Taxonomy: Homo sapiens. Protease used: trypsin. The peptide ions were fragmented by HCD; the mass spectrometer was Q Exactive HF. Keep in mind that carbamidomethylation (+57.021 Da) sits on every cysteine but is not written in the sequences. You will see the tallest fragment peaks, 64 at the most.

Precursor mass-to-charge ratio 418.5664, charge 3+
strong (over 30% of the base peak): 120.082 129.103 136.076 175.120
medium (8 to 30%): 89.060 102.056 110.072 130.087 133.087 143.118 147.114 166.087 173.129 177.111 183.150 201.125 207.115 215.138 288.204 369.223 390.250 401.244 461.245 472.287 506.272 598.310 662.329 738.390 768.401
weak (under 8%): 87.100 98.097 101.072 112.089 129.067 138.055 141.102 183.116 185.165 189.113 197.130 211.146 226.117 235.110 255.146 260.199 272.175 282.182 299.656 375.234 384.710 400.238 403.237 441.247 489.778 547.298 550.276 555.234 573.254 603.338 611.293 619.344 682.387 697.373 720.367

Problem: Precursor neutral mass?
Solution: 1252.677 Da, from (m/z − 1.00728) × 3.

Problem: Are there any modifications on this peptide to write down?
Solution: No, none.

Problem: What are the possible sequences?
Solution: AGFPLAVHSGAAR, probability 99%

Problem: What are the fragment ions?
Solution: {"y1": 175.12, "y5": 461.25, "y6": 598.31, "y6^2": 299.66, "y7": 697.37, "y8": 768.40, "y8^2": 384.71, "y9^2": 441.25, "y10^2": 489.78, "b2": 129.07, "a2": 101.07, "int PLA": 282.18, "imm(H)": 110.07, "imm(F)": 120.08}

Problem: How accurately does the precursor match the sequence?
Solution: theoretical_mz=418.5632; error=+7.7 ppm.

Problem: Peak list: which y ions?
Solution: y1, y5, y6, y7, y8, y9 and y10.

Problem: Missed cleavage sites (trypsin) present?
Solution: No.

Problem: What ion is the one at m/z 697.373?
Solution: Identity of m/z 697.373: y7 - the last 7 residues (VHSGAAR), charge 1+.